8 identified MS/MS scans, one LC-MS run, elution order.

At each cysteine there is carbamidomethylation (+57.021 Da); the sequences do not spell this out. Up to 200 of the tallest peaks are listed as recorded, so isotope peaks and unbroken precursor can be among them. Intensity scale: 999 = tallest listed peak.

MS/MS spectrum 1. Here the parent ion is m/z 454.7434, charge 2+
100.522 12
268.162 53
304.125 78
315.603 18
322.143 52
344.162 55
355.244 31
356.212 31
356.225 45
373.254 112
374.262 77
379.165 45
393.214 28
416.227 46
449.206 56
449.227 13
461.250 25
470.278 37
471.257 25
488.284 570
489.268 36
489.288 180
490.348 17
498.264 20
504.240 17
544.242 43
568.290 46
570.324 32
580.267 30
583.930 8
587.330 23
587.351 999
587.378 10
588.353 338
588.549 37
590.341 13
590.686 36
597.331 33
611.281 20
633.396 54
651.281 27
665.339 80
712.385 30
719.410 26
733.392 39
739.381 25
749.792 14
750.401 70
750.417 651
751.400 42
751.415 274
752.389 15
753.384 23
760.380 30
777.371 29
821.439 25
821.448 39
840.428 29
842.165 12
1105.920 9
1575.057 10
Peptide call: SAYVDVVR
Confidence: almost certain, 99%
Protein's organism: Candidatus Lokiarchaeum
Fragment assignments: 304.125 -> b_3-H2O | 322.143 -> b_3 | 355.244 -> y_3-H2O | 356.225 -> y_3-NH3 | 373.254 -> y_3 | 449.206 -> int(AYVD) | 470.278 -> y_4-H2O | 471.257 -> y_4-NH3 | 488.284 -> y_4 | 489.288 -> y_4 M+1 | 570.324 -> y_5-NH3 | 587.351 -> y_5 | 588.353 -> y_5 M+1 | 733.392 -> y_6-NH3 | 750.417 -> y_6 | 751.415 -> y_6 M+1 | 821.448 -> y_7

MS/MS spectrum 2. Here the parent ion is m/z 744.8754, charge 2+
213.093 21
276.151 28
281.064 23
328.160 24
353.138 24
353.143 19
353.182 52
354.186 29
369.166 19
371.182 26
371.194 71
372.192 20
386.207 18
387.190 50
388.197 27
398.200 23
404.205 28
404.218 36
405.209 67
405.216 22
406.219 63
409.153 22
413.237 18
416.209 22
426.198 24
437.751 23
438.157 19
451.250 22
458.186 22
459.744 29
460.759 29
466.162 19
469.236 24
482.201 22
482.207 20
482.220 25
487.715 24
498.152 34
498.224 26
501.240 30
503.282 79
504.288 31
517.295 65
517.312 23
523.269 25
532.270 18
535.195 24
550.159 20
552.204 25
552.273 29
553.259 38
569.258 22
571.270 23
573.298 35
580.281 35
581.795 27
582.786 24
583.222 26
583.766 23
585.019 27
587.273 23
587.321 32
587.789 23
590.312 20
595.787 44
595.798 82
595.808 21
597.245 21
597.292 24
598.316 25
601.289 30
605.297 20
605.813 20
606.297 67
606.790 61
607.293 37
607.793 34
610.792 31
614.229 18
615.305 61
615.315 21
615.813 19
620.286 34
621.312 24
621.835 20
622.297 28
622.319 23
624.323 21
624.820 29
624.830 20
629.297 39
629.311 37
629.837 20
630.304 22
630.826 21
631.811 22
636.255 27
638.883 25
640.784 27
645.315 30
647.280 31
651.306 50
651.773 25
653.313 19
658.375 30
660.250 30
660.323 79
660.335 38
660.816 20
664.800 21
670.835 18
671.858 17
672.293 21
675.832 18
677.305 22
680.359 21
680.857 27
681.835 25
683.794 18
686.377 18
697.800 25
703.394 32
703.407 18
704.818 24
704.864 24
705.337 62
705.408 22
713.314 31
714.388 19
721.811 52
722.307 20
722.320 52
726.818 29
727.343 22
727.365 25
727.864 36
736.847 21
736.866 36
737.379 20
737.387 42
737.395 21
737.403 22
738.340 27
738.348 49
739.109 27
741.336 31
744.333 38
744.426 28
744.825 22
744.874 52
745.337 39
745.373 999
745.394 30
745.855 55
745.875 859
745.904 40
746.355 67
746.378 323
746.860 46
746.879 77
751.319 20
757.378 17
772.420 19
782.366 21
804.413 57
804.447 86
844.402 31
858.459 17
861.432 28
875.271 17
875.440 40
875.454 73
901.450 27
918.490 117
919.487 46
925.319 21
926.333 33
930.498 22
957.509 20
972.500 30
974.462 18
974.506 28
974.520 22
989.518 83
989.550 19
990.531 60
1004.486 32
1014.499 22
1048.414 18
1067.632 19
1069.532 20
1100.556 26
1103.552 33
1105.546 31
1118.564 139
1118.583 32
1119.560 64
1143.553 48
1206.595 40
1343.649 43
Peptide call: ELQEANTSIVQEK
Confidence: almost certain, 99%
Protein's organism: Candidatus Lokiarchaeum
Fragment assignments: 276.151 -> y_2 | 353.182 -> b_3-H2O | 371.194 -> b_3 | 386.207 -> y_3-H2O | 387.190 -> y_3-NH3 | 388.197 -> y_3-NH3 M+1 | 404.218 -> y_3 | 459.744 -> y_8^2 | 482.220 -> b_4-H2O | 503.282 -> y_4 | 504.288 -> y_4 M+1 | 553.259 -> b_5-H2O | 571.270 -> b_5 | 615.305 -> y_11-NH3^2 | 680.359 -> y_12^2 | 680.857 -> y_12^2 M+1 | 686.377 -> y_6-NH3 | 703.394 -> y_6 | 744.874 -> prec^2 | 804.447 -> y_7 | 901.450 -> y_8-NH3 | 918.490 -> y_8 | 919.487 -> y_8 M+1 | 972.500 -> y_9-NH3 | 989.518 -> y_9 | 1100.556 -> y_10-H2O | 1118.564 -> y_10 | 1119.560 -> y_10 M+1
Another precursor seems to contribute: GIESEIQKEEAEK, 2+, precursor 745.37. Ions: 629.311 -> b_6 | 861.432 -> y_7 | 974.520 -> y_8 | 1103.552 -> y_9 | 1143.553 -> b_10

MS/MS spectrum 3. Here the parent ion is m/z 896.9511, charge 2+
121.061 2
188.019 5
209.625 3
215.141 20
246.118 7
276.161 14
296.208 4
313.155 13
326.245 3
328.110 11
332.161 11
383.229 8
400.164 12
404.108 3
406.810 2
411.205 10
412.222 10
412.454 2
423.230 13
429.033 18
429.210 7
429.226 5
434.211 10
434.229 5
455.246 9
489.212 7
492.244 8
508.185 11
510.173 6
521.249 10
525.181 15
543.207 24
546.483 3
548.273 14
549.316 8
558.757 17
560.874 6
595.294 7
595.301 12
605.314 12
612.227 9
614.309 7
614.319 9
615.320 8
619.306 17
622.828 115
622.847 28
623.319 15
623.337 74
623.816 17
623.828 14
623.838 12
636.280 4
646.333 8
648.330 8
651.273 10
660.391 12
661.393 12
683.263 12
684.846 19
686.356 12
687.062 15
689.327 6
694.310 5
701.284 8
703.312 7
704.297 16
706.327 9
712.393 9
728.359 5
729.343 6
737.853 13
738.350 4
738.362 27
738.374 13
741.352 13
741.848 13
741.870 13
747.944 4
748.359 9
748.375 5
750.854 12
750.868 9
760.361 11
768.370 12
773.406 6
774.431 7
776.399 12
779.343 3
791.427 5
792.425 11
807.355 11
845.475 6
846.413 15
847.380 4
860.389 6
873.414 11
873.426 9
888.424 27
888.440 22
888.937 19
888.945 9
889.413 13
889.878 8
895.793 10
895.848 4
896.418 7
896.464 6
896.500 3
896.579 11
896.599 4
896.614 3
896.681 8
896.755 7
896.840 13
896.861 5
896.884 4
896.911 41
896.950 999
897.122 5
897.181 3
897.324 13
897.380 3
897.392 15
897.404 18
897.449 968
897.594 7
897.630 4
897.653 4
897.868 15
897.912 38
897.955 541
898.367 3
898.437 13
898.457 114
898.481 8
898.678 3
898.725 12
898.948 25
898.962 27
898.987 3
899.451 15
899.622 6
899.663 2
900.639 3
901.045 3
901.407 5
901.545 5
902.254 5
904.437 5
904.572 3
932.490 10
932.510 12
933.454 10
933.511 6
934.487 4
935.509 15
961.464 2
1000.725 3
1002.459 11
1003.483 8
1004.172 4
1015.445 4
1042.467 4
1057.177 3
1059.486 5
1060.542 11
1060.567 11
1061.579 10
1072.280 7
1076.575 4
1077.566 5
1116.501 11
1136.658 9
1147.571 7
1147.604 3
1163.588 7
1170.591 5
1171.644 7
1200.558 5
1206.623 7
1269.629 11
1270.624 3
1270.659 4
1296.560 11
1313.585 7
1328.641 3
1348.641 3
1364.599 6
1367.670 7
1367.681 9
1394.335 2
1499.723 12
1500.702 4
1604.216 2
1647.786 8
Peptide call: CITNVEREPVATEFK
Confidence: highly likely, 90%
Protein's organism: Candidatus Lokiarchaeum
Fragment assignments: 423.230 -> y_3 | 489.212 -> b_4 | 595.301 -> y_5 | 741.352 -> b_13-H2O^2 | 741.848 -> b_13-H2O^2 M+1 | 773.406 -> y_7-H2O | 791.427 -> y_7 | 873.426 -> b_7 | 888.440 -> prec-NH3^2 | 888.937 -> prec-NH3^2 M+1 | 888.945 -> prec-NH3^2 M+1 | 896.950 -> prec^2 | 1002.459 -> b_8 | 1076.575 -> y_9 | 1269.629 -> b_11 | 1270.624 -> b_11 M+1 | 1499.723 -> b_13

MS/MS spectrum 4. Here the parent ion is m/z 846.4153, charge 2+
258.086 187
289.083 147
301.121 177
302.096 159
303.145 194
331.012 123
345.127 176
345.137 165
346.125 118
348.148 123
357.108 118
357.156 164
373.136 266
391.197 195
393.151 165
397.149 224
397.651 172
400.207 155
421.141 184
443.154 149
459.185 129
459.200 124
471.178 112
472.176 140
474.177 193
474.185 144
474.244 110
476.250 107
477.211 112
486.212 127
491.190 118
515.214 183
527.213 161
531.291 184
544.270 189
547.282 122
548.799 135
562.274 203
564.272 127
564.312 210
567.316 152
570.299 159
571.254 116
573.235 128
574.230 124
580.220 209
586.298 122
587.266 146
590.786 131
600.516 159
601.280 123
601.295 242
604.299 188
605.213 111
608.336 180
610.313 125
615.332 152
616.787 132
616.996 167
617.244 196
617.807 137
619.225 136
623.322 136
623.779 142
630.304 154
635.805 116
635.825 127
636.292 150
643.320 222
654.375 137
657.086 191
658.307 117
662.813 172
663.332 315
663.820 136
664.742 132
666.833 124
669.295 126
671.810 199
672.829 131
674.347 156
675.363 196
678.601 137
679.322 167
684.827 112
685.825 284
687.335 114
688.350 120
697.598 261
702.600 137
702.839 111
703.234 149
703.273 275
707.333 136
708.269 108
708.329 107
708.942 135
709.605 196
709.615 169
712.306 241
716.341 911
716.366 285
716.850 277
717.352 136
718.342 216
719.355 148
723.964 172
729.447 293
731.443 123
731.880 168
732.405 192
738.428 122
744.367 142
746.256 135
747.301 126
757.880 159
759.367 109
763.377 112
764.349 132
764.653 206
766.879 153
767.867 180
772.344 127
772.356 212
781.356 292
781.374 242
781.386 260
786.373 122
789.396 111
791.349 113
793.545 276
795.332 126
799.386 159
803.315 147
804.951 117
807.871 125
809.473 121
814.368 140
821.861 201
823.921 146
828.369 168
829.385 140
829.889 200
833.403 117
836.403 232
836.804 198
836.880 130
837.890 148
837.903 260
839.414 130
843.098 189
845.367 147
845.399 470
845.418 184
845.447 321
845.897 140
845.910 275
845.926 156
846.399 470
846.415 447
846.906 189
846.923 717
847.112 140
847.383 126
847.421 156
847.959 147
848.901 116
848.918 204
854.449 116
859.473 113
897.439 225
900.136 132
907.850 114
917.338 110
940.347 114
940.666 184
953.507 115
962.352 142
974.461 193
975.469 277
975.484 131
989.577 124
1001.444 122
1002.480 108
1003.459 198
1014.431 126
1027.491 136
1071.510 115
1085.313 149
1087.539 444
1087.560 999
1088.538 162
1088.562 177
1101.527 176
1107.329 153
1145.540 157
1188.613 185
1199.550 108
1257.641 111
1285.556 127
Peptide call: KAEFAGNQQITNEEL
Confidence: highly likely, 95%
Protein's organism: Candidatus Lokiarchaeum
Fragment assignments: 476.250 -> b_4 | 486.212 -> y_4-H2O | 544.270 -> b_10^2 | 547.282 -> b_5 | 586.298 -> b_6-H2O | 587.266 -> y_5-H2O | 604.299 -> b_6 | 643.320 -> b_12-NH3^2 | 707.333 -> b_13-H2O^2 | 716.341 -> b_13^2 | 718.342 -> b_7 | 772.356 -> b_14-NH3^2 | 829.385 -> b_8-NH3 | 837.903 -> prec-NH3^2 | 974.461 -> b_9 | 1087.560 -> b_10 | 1088.562 -> b_10 M+1 | 1145.540 -> y_10 | 1188.613 -> b_11 | 1199.550 -> y_11-NH3

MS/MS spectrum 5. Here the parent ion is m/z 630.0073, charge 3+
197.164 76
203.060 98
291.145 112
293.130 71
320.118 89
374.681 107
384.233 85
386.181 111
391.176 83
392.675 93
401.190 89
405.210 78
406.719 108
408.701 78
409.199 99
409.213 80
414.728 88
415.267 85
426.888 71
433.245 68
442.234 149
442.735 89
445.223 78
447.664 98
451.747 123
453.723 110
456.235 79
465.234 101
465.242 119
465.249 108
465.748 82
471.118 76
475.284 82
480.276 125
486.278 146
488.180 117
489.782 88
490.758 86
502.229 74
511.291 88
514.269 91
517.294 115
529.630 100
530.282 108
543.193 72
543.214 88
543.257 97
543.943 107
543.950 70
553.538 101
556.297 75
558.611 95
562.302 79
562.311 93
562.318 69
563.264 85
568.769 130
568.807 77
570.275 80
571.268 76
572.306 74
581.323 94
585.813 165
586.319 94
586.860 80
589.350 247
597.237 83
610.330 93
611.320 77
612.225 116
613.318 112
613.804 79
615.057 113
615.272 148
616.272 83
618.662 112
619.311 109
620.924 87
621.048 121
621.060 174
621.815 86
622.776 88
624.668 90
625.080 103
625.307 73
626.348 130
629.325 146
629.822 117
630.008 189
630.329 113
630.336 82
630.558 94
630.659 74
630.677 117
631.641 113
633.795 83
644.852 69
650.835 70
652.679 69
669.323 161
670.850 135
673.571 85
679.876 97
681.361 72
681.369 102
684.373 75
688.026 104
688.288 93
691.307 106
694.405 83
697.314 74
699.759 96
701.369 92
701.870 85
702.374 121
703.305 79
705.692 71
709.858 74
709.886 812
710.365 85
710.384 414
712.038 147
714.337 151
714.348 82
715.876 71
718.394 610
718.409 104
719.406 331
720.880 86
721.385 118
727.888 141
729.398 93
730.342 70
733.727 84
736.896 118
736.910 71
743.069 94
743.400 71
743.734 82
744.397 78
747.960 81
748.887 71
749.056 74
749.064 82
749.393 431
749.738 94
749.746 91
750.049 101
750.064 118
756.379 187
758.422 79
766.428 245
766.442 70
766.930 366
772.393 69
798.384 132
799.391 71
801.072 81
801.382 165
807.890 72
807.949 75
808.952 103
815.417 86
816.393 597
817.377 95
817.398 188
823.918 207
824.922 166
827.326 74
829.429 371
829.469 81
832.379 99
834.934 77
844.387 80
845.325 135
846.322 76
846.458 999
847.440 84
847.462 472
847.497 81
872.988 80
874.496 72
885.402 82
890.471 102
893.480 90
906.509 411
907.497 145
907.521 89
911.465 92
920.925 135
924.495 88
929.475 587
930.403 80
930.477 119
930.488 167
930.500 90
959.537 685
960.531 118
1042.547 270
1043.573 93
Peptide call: LKPM[Oxidation]DQSLLQEELLSK
Confidence: highly likely, 90%
Protein's organism: Candidatus Lokiarchaeum
Fragment assignments: 408.701 -> b_7^2 | 414.728 -> y_7-H2O^2 | 456.235 -> b_8-H2O^2 | 465.242 -> b_8^2 | 465.748 -> b_8^2 M+1 | 480.276 -> y_8^2 | 486.278 -> b_4 | 488.180 -> int(PM[Oxidation]DQ) | 585.813 -> b_10^2 | 586.319 -> b_10^2 M+1 | 589.350 -> y_5 | 630.008 -> prec^3 | 630.336 -> prec^3 M+1 | 701.369 -> y_6-NH3 | 718.394 -> y_6 | 798.384 -> b_7-H2O | 799.391 -> b_7-H2O M+1 | 815.417 -> y_14-NH3^2 | 816.393 -> b_7 | 817.398 -> b_7 M+1 | 823.918 -> y_14^2 | 829.429 -> y_7-NH3 | 846.458 -> y_7 | 847.462 -> y_7 M+1 | 911.465 -> b_8-H2O | 929.475 -> b_8 | 930.477 -> b_8 M+1 | 959.537 -> y_8 | 1042.547 -> b_9

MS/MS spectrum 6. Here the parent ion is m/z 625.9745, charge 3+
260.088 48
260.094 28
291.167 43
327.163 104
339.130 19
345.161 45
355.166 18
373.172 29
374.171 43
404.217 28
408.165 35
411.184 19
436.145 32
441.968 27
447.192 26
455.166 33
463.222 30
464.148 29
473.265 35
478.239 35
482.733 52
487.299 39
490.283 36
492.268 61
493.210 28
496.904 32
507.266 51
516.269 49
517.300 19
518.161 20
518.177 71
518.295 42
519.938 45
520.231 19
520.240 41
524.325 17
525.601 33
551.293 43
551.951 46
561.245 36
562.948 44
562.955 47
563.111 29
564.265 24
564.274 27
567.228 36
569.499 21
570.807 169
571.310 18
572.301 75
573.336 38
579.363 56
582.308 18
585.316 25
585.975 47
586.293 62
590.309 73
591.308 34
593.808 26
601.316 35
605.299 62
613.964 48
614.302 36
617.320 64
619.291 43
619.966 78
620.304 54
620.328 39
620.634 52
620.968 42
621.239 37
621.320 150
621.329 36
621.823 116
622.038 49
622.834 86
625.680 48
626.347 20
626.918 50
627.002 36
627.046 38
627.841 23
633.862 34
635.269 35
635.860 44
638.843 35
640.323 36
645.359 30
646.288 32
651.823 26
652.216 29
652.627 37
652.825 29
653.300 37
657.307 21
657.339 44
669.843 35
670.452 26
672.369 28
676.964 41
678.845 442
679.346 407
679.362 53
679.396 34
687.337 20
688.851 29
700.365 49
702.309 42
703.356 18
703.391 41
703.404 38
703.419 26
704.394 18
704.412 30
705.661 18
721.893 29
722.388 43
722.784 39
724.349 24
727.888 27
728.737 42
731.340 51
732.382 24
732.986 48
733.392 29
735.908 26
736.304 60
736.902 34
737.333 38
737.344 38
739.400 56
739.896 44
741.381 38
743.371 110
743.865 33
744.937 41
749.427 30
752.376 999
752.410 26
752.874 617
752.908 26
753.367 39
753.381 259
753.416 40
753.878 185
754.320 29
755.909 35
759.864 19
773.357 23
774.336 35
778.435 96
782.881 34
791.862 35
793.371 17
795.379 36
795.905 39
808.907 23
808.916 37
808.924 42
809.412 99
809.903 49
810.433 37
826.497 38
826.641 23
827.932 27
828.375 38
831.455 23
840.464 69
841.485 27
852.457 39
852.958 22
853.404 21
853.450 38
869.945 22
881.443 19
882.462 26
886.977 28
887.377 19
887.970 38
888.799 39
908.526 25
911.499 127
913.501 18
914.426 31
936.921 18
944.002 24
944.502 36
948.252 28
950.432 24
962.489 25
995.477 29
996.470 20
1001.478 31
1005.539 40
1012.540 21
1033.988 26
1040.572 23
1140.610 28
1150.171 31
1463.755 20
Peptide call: GDSLFDTGATAHLIGEGSK
Confidence: almost certain, 99%
Protein's organism: Candidatus Lokiarchaeum
Fragment assignments: 260.088 -> b_3 | 291.167 -> y_3 | 355.166 -> b_4-H2O | 373.172 -> b_4 | 463.222 -> int(DSLF) | 520.240 -> b_5 | 570.807 -> y_12^2 | 571.310 -> y_12^2 M+1 | 572.301 -> y_6-H2O | 590.309 -> y_6 | 591.308 -> y_6 M+1 | 619.966 -> prec-H2O^3 | 620.304 -> prec-H2O^3 M+1 | 620.634 -> prec-H2O^3 M+2 | 620.968 -> prec-H2O^3 M+3 | 621.320 -> y_13^2 | 621.823 -> y_13^2 M+1 | 635.269 -> b_6 | 669.843 -> y_14-H2O^2 | 678.845 -> y_14^2 | 679.346 -> y_14^2 M+1 | 703.404 -> y_7 | 704.412 -> y_7 M+1 | 736.304 -> b_7 | 743.371 -> y_15-H2O^2 | 752.376 -> y_15^2 | 752.874 -> y_15^2 M+1 | 753.381 -> y_15^2 M+2 | 753.878 -> y_15^2 M+3 | 793.371 -> b_16^2 | 808.916 -> y_16^2 | 840.464 -> y_8 | 911.499 -> y_9 | 1012.540 -> y_10 | 1140.610 -> y_12

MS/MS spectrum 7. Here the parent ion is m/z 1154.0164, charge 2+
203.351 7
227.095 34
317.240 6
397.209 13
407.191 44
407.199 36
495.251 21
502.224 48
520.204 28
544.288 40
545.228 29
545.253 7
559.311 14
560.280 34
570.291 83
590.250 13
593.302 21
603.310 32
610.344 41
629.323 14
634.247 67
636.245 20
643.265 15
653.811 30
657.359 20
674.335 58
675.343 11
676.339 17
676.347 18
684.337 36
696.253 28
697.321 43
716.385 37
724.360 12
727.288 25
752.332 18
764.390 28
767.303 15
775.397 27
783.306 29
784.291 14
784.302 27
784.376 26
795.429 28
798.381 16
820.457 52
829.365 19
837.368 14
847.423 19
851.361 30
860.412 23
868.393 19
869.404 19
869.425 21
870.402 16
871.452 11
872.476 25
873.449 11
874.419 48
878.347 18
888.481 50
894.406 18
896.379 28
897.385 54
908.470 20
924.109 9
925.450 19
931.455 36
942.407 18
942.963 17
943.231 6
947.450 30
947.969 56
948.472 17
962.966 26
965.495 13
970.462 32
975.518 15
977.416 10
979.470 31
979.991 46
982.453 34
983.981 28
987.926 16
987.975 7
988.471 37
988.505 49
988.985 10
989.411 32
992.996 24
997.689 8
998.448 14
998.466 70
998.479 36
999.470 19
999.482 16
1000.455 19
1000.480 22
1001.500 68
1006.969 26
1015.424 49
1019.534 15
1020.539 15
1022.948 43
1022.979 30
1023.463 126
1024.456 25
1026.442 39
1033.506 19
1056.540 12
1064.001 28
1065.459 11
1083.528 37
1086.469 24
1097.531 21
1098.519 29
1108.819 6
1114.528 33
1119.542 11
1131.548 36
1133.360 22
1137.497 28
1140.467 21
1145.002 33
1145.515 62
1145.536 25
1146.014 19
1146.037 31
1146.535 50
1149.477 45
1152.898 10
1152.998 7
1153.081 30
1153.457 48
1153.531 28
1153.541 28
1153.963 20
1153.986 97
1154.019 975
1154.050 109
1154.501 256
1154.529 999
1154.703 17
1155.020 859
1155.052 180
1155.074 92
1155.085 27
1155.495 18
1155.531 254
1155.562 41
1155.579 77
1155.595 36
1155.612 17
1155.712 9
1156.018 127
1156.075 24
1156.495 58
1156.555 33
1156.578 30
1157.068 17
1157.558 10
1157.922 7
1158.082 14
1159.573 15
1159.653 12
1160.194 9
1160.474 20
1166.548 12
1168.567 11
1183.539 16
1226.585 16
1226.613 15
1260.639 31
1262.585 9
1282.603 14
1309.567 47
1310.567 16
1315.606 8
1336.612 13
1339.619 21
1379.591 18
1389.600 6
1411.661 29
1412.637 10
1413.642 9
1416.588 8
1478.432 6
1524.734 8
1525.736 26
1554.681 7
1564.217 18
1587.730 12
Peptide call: YVGSCSEIENAVEANNFFEK
Confidence: highly likely, 90%
Protein's organism: Candidatus Lokiarchaeum
Fragment assignments: 407.191 -> b_4 | 570.291 -> y_4 | 636.245 -> b_6-H2O | 684.337 -> y_5 | 697.321 -> y_12-H2O^2 | 783.306 -> b_7 | 798.381 -> y_6 | 868.393 -> a_8 | 869.404 -> a_8 M+1 | 869.425 -> y_7 | 870.402 -> a_8 M+2 | 896.379 -> b_8 | 942.407 -> y_16-NH3^2 | 998.466 -> y_8 | 999.470 -> y_8 M+1 | 1000.480 -> y_8 M+2 | 1022.948 -> y_18^2 | 1097.531 -> y_9 | 1145.002 -> prec-H2O^2 | 1145.515 -> prec-NH3^2 | 1146.014 -> prec-NH3^2 M+1 | 1154.019 -> prec^2 | 1154.529 -> prec^2 M+1 | 1168.567 -> y_10 | 1282.603 -> y_11 | 1309.567 -> b_12 | 1310.567 -> b_12 M+1 | 1411.661 -> y_12 | 1524.734 -> y_13

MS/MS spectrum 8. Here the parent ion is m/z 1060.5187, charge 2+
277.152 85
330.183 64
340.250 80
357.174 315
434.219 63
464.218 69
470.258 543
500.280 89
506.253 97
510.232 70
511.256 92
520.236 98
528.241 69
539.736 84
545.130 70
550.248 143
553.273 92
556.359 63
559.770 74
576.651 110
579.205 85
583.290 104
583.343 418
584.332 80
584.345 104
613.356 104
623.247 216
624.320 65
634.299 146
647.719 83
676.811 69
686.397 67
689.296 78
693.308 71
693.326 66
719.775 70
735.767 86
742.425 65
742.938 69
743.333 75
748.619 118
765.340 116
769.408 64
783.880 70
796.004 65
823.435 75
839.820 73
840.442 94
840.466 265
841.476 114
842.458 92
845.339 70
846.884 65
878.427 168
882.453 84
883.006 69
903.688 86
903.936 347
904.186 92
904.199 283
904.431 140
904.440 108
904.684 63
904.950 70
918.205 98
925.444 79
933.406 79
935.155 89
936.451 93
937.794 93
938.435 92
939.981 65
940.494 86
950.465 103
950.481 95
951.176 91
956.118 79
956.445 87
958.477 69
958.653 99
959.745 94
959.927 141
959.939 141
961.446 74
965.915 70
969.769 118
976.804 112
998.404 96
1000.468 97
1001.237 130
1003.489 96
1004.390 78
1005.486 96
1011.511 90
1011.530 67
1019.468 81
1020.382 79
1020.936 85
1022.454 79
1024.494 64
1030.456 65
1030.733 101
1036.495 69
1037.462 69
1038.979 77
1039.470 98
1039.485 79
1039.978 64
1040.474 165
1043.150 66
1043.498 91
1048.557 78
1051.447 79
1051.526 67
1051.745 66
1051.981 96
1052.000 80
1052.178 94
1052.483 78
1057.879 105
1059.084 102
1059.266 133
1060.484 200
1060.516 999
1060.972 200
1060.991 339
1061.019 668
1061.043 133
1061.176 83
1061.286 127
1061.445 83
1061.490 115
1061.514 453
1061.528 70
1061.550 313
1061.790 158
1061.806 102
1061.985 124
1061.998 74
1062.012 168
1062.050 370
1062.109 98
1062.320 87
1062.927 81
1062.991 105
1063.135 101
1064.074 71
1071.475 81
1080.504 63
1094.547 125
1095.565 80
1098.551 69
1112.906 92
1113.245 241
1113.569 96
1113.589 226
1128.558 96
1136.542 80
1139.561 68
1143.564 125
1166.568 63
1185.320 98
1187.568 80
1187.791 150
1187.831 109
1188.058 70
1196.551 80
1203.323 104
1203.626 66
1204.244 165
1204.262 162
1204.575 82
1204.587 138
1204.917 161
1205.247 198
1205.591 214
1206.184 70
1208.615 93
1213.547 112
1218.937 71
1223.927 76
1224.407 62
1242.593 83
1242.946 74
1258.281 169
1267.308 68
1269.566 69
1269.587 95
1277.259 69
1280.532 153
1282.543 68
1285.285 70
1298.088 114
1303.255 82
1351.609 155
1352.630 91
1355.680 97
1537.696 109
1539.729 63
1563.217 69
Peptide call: NEILIWANSGSGIMEACVR
Confidence: almost certain, 99%
Protein's organism: Candidatus Lokiarchaeum
Fragment assignments: 357.174 -> b_3 | 434.219 -> y_3 | 470.258 -> b_4 | 583.343 -> b_5 | 584.345 -> b_5 M+1 | 634.299 -> y_5 | 765.340 -> y_6 | 769.408 -> b_6 | 823.435 -> b_7-NH3 | 840.466 -> b_7 | 841.476 -> b_7 M+1 | 878.427 -> y_7 | 1003.489 -> y_18^2 | 1022.454 -> y_9 | 1024.494 -> b_9-NH3 | 1051.526 -> prec-H2O^2 | 1052.000 -> prec-NH3^2 | 1060.516 -> prec^2 | 1061.019 -> prec^2 M+1 | 1098.551 -> b_10 | 1242.593 -> b_12 | 1351.609 -> y_13 | 1355.680 -> b_13 | 1537.696 -> y_14

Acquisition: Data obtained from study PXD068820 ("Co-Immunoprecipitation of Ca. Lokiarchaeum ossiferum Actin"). Organism: Candidatus Lokiarchaeum ossiferum. Sample conditions: material: formaldehyde-crosslinked cell lysate; treatment: anti-Lokiactin antibody pull-down; extract: immunoprecipitation, on-bead digest. The peptides result from digestion with trypsin. Mass spectrometer used: timsTOF HT.